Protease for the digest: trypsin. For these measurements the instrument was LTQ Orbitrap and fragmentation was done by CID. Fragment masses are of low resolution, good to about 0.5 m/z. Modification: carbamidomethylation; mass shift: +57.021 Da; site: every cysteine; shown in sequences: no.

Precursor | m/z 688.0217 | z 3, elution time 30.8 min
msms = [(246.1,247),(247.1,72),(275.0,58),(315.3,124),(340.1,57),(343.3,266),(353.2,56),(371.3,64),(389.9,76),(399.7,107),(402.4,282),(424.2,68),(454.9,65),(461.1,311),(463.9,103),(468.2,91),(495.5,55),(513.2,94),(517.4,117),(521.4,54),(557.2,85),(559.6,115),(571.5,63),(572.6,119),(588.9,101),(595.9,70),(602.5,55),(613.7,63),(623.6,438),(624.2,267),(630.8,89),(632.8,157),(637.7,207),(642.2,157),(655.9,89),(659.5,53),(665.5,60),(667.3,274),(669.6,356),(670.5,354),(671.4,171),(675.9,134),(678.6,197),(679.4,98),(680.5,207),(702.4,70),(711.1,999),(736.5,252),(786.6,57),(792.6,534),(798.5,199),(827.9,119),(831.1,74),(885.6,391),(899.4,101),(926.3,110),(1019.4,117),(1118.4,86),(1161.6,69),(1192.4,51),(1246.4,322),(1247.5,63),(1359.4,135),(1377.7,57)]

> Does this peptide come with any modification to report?
No modification to report.

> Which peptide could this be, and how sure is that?
#1 EYDAYGKPLVQLPADSPAK, probability 0.99

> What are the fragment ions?
711.1 is y14^2, 792.6 is y15^2, 885.6 is y17^2, 461.1 is b4-H2O, 402.4 is y4, 667.3 is y7-H2O, 343.3 is y7^2, 680.5 is b12-H2O^2, 798.5 is y8, 632.8 is b11^2, 642.2 is b5, 315.3 is y3, 827.9 is y16^2, 1019.4 is b9-H2O, 517.4 is y5, 926.3 is y9, 399.7 is y8^2, 463.9 is y9^2, 513.2 is y10^2, 831.1 is b15^2, 454.9 is y9-H2O^2, 1377.7 is b12

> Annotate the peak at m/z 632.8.
m/z 632.8 is identified as b11^2, representing the first 11 residues (EYDAYGKPLVQ), charge 2+.

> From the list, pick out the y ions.
y3, y4, y5, y7, y8, y9, y10, y14, y15, y16 and y17.

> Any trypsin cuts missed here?
None present.

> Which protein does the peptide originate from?
AAA family ATPase (FXB42_03280, A0A5D0WUD9, Acetobacterium wieringae), residues 225 to 243 (not unique: other genes encoding it, 1).